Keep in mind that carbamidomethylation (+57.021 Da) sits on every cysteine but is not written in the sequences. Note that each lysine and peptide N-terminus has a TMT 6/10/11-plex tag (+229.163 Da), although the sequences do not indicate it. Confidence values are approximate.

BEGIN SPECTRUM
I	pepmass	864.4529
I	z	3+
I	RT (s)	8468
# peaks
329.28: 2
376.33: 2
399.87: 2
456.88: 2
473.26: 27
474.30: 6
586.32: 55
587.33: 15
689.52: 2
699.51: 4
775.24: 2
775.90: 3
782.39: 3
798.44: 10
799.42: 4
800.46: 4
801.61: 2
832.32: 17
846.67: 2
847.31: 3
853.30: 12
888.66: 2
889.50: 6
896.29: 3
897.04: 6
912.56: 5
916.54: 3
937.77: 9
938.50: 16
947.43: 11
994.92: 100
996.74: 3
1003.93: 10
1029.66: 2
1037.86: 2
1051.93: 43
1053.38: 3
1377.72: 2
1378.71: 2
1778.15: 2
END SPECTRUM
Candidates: {"GSNECGIESDVWEVTIPLK": "90%"}
Modified residues: only the fixed ones; Formula: C108[13C]8H185N25[15N]2O37S; Precursor error: +0.5 ppm; Share of listed intensity explained: 64%; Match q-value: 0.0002; Residues whose order the peaks leave open: G1-I7, E8-V11, W12-V14
What each peak is:
m/z 376.33: y1
m/z 586.32: y3
m/z 587.33: y3 iso1
m/z 689.52: b11++
m/z 699.51: y4
m/z 800.46: y5
m/z 801.61: y5 iso1
m/z 896.29: b14++
m/z 937.77: b15-H2O++
m/z 947.43: b7
m/z 994.92: b16-H2O++
m/z 1003.93: b16++
m/z 1051.93: b17++
m/z 1377.72: b11
m/z 1378.71: b11 iso1

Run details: Species of origin: Paratrimastix pyriformis. Conditions of this sample: material: cells; tmt channels: differential centrifugation subcellular fractions (LOPIT). The protein sample was treated with trypsin for digestion. Peptides were fragmented with CID and the spectra were recorded on Orbitrap Fusion. Fragments were measured at unit resolution, so match them within 0.5 m/z.